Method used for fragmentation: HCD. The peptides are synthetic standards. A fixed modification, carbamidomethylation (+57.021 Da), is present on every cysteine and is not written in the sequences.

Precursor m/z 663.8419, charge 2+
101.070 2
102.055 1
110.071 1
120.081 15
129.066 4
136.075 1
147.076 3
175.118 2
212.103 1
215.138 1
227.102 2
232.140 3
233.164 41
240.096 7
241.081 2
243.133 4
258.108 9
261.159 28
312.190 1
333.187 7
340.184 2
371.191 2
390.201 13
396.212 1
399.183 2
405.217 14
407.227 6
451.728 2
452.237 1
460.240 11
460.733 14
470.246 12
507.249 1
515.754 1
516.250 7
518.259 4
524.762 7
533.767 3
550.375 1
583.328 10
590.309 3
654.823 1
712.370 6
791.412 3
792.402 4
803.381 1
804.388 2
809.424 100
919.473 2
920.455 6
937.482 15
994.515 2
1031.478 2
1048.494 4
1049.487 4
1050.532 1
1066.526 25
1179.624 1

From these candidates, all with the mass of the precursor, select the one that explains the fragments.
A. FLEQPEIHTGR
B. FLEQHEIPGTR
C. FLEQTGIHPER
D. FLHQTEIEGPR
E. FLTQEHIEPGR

(A)

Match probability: 0.99
Fragment ions:
175.118	y1
232.140	y2
333.187	y3
470.246	y4
583.328	y5
712.370	y6
809.424	y7
405.217	y7(2+)
937.482	y8
1066.526	y9
533.767	y9(2+)
590.309	y10(2+)
261.159	b2
390.201	b3
518.259	b4
452.237	y4-H2O
791.412	y7-H2O
792.402	y7-NH3
396.212	y7-H2O(2+)
919.473	y8-H2O
920.455	y8-NH3
460.240	y8-H2O(2+)
460.733	y8-NH3(2+)
1049.487	y9-NH3
524.762	y9-H2O(2+)
233.164	a2
215.138	LE-CO internal
227.102	PE internal
240.096	EQ-H2O internal
243.133	LE internal
258.108	EQ internal
340.184	PEI internal
371.191	LEQ internal
101.070	Q immonium
102.055	E immonium
110.071	H immonium
120.081	F immonium